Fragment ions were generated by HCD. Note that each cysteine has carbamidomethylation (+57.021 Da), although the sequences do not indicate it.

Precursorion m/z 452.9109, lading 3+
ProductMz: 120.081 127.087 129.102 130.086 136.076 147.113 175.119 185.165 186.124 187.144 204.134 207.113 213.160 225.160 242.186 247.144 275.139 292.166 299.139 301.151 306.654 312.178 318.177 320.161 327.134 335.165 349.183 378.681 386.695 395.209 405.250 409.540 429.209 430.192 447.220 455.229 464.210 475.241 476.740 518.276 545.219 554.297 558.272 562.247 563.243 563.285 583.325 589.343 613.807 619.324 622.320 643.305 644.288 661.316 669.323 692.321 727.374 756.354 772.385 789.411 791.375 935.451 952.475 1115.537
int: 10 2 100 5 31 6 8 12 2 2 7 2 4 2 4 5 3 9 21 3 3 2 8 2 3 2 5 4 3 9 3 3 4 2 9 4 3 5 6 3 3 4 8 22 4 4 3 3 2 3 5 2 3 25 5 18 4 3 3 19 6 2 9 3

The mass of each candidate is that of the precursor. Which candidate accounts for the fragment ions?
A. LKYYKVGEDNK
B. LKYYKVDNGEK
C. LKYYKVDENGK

C
Compare the matched b and y ions: 12 for A, 13 for B and 15 for C.

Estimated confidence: secure
Matched peaks: 129.102 y1-H2O; 136.076 Imm-Y; 661.316 y6; 562.247 y5; 299.139 internal YY-CO; 789.411 y7; 292.166 internal KY; 952.475 y8; 447.220 y4; 395.209 y7^2+; 558.272 y9^2+; 318.177 y3; 204.134 y2; 147.113 y1; 476.740 y8^2+; 622.320 y10^2+; 130.086 y1-NH3; 554.297 internal YYKV; 242.186 b2; 429.209 y4-H2O; 455.229 internal KYY; 327.134 internal YY; 545.219 y5-NH3; 583.325 internal KYYK; 301.151 y3-NH3; 772.385 y7-NH3; 1115.537 y9; 644.288 y6-NH3; 405.250 b3; 386.695 y7-NH3^2+; 430.192 y4-NH3; 186.124 y2-H2O; 935.451 y8-NH3; 613.807 y10-NH3^2+; 643.305 y6-H2O; 225.160 b2-NH3